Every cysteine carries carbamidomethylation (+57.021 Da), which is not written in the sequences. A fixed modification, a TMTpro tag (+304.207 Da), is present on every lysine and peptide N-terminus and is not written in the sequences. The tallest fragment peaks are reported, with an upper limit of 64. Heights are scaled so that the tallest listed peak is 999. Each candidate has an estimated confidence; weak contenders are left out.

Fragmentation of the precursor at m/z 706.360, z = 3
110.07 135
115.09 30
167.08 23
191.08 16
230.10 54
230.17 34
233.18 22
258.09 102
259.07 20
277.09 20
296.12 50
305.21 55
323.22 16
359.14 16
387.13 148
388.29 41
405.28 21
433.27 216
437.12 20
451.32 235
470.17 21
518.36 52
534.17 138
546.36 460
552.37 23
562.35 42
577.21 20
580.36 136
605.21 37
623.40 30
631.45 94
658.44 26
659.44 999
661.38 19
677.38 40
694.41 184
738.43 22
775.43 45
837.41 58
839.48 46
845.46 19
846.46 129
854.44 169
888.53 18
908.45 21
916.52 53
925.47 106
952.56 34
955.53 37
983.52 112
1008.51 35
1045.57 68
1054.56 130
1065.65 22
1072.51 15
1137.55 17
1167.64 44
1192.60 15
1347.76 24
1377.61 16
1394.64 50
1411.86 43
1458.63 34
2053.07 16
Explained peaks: y1 +K (451.32) | y2 +E (580.36) | y3 +N (694.41) | y4 +C (854.44) | y5 +A (925.47) | y6 +M[Oxidation] (1072.51) | y9 +PCE (1458.63) | b1 +Q (433.27) | b2 +L (546.36) | b3 +L (659.44) | b5 +PC (916.52) | b6 +E (1045.57) | b7 +M[Oxidation] (1192.60) | y2-H2O (562.35) | y3-NH3 (677.38) | y4-NH3 (837.41) | y5-NH3 (908.45) | y6-CH4SO (1008.51) | y7-CH4SO (1137.55) | y9-CH4SO (1394.64) | a1 (405.28) | a2 (518.36) | a3 (631.45) | a5 (888.53) | int PC-CO (230.10) | int PC (258.09) | int EM[Oxidation]-H2O (259.07) | int EM[Oxidation] (277.09) | int PCE (387.13) | int CEM[Oxidation] (437.12) | int PCEM[Oxidation] (534.17) | int PCEM[Oxidation]A (605.21) | intact tag (305.21)
ID: QLLPCEM[Oxidation]ACNEK [99%]
Modified residues: oxidation on M7 | Molecular formula: C76[13C]14H151N19[15N]4O28S3 | Bond coverage: 10 of 11 | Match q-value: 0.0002 | Neutral mass: 2116.058 Da

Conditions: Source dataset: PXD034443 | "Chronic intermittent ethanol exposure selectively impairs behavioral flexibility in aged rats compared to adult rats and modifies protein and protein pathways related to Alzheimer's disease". Organism of origin: Rattus norvegicus. For digestion, trypsin was used. Instrument used: Q Exactive HF.